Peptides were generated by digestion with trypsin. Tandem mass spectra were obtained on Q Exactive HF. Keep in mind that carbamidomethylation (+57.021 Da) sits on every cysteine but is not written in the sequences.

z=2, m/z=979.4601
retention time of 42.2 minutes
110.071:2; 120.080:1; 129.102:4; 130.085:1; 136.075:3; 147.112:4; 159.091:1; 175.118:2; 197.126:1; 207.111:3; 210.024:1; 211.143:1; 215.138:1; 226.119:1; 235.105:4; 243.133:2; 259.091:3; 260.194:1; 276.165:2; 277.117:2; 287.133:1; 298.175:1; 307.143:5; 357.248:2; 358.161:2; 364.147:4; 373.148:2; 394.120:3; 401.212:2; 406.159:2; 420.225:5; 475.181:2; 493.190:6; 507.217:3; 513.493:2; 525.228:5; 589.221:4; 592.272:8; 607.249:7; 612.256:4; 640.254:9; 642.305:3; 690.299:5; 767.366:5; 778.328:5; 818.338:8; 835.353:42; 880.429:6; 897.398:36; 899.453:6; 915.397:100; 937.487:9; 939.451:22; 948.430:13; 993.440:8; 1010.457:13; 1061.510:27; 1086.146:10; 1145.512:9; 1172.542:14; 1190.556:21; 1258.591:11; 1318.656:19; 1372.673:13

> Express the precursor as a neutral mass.
1956.906 Da; that is (m/z − 1.00728) times 2.

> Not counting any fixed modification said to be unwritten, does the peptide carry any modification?
Negative.

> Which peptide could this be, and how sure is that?
SFEEFKELIGGEGDLCK 99%

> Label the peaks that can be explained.
* 120.080 = Imm-F
* 129.102 = y1-18
* 130.085 = y1-17
* 147.112 = y1
* 207.111 = a2
* 215.138 = int(EL-28)
* 235.105 = b2
* 243.133 = int(EL)
* 259.091 = int(EE)
* 277.117 = int(FE)
* 307.143 = y2
* 364.147 = b3
* 406.159 = int(FEE)
* 420.225 = y3
* 475.181 = b4-18
* 493.190 = b4
* 592.272 = y5
* 612.256 = a5
* 640.254 = b5
* 778.328 = y7
* 818.338 = y8-17
* 835.353 = y8
* 897.398 = b7
* 948.430 = y9
* 993.440 = b8-17
* 1010.457 = b8
* 1061.510 = y10
* 1172.542 = y11-18
* 1190.556 = y11
* 1318.656 = y12

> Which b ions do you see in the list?
b2, b3, b4, b5, b7 and b8.

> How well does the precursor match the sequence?
Calculated m/z 979.4642 implies an error of -4.2 ppm.

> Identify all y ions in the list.
y1, y2, y3, y5, y7, y8, y9, y10, y11 and y12.